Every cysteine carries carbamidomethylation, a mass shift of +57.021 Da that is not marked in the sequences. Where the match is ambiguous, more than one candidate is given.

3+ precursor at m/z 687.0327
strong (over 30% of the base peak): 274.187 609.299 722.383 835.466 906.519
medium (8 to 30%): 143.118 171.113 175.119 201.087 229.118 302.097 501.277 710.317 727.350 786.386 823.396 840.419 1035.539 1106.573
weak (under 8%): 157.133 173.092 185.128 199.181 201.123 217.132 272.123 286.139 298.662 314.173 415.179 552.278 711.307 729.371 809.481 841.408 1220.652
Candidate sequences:
* AVDNVNNIIAEALIGYDVR 99%
Formula: C90H147N25O30
Mass error: +0.8 ppm
Intensity explained: 73%
Backbone bonds with an ion: 11 of 18
Precursor neutral mass: 2058.076 Da
Order not shown by the fragments: A1-V2, N4-I8, E11-A12, Y16-D17
Marked peaks: 143.118 = a2, 157.133 = int(IA-CO), 171.113 = b2, 173.092 = int(AE-CO), 175.119 = y1, 185.128 = int(IA), 201.087 = int(AE), 272.123 = int(AEA), 274.187 = y2, 286.139 = b3, 314.173 = int(IAE), 552.278 = y4, 609.299 = y5, 710.317 = b7-NH3, 722.383 = y6, 823.396 = b8-NH3, 835.466 = y7, 840.419 = b8, 1035.539 = y9, 1106.573 = y10

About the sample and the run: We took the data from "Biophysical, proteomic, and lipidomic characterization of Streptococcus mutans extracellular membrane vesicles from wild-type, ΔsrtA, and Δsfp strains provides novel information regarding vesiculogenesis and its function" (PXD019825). Biological source: Streptococcus mutans serotype C. Experimental condition: material: cytoplasmic membrane; medium: Terleckyj defined medium; genotype: srtA deletion. The protease used was trypsin. Data were collected on Q Exactive HF.